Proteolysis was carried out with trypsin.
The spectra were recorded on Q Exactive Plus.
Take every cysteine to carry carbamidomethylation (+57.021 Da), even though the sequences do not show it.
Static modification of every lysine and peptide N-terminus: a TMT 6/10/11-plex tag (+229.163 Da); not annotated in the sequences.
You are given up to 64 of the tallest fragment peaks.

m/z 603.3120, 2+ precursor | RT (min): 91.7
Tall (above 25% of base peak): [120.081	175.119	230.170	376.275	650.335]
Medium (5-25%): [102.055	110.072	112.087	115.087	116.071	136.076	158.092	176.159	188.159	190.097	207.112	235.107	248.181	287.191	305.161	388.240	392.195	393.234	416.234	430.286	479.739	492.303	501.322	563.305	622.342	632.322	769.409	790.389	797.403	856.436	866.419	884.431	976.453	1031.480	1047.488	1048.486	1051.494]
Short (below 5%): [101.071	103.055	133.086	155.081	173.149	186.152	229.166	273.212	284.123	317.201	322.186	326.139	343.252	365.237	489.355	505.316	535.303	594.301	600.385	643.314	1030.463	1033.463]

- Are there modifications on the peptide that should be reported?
  None to report.

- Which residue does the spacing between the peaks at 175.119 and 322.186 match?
  The residue matching the gap of 147.067 is phenylalanine (F), residue mass 147.068.

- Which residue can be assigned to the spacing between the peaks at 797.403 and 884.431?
  Measured gap 87.028 versus residue mass 87.032: a match to serine (S).

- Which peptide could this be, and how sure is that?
  GEFSFSFR
Confidence in the match: 99%

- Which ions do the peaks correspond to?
  - 102.055: imm E
- 112.087: imm R-NH3
- 120.081: imm F
- 158.092: y_1-NH3
- 175.119: y_1
- 207.112: int FS-CO
- 230.170: cleaved tag
- 235.107: int FS
- 287.191: b_1
- 305.161: y_2-NH3
- 322.186: y_2
- 388.240: a_2
- 392.195: y_3-NH3
- 416.234: b_2
- 535.303: a_3
- 563.305: b_3
- 594.301: parent-H2O^2
- 622.342: a_4
- 632.322: b_4-H2O
- 643.314: y_5
- 650.335: b_4
- 769.409: a_5
- 790.389: y_6
- 797.403: b_5
- 856.436: a_6
- 866.419: b_6-H2O
- 884.431: b_6